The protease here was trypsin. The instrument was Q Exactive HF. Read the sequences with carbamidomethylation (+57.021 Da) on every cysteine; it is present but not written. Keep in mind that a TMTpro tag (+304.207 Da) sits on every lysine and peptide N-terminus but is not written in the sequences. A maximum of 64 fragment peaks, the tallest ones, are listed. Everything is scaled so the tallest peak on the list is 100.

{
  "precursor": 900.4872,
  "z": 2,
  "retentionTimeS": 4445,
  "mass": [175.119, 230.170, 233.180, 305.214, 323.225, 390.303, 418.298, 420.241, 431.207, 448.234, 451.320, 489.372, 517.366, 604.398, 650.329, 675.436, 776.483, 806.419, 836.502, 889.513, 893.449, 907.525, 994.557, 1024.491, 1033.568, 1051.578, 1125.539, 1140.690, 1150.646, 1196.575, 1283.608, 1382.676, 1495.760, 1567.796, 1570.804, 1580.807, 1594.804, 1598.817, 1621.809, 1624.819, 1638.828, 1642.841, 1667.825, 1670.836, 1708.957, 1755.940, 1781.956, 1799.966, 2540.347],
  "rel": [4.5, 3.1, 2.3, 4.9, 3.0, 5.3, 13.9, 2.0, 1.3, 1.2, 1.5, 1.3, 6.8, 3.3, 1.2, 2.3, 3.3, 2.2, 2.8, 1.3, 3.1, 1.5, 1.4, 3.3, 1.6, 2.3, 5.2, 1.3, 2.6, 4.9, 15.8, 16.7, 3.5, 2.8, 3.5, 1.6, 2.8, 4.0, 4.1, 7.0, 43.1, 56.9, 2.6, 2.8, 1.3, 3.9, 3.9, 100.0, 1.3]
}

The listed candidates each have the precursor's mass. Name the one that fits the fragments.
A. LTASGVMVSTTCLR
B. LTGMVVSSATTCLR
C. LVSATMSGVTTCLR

Option C, LVSATMSGVTTCLR.

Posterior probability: 0.99
Ion assignments: {"y1": 175.119, "y3": 448.234, "y5": 650.329, "y7": 806.419, "y8": 893.449, "y9": 1024.491, "y10": 1125.539, "y11": 1196.575, "y12": 1283.608, "y13": 1382.676, "b1": 418.298, "b2": 517.366, "b3": 604.398, "b4": 675.436, "b5": 776.483, "b6": 907.525, "b7": 994.557, "b8": 1051.578, "b9": 1150.646, "y3-17": 431.207, "b6-18": 889.513, "b8-18": 1033.568, "a1": 390.303, "a2": 489.372, "prec": 1799.966, "whole tag": 305.214}